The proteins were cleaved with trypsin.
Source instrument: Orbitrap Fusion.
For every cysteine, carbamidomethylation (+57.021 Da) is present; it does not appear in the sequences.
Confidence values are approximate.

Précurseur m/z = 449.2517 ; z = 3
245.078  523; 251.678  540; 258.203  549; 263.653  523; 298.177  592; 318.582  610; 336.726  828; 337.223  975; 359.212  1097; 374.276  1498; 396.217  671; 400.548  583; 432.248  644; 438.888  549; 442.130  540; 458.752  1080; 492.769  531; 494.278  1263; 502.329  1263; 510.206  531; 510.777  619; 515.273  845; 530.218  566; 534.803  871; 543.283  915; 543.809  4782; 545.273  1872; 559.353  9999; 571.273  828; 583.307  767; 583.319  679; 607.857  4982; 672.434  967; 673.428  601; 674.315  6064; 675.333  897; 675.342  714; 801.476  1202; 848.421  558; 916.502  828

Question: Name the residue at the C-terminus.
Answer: Lysine (K)

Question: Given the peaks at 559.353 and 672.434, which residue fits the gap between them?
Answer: The observed gap, 113.081, agrees with the residue mass of leucine or isoleucine (L/I), 113.084.

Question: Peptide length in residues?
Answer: 12 residues in total.

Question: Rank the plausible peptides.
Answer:
#1 MKVADEIGQVKK (prob. 99%)

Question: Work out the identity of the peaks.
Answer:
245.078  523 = none; 251.678  540 = none; 258.203  549 = none; 263.653  523 = none; 298.177  592 = none; 318.582  610 = none; 336.726  828 = y6++; 337.223  975 = none; 359.212  1097 = b3+; 374.276  1498 = y3+; 396.217  671 = none; 400.548  583 = none; 432.248  644 = none; 438.888  549 = none; 442.130  540 = none; 458.752  1080 = y8++; 492.769  531 = none; 494.278  1263 = y9++; 502.329  1263 = y4+; 510.206  531 = none; 510.777  619 = none; 515.273  845 = none; 530.218  566 = none; 534.803  871 = y10-H2O++; 543.283  915 = none; 543.809  4782 = y10++; 545.273  1872 = b5+; 559.353  9999 = y5+; 571.273  828 = none; 583.307  767 = none; 583.319  679 = none; 607.857  4982 = y11++; 672.434  967 = y6+; 673.428  601 = none; 674.315  6064 = b6+; 675.333  897 = none; 675.342  714 = none; 801.476  1202 = y7+; 848.421  558 = none; 916.502  828 = y8+

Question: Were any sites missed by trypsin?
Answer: n = 2; after K2 and K11.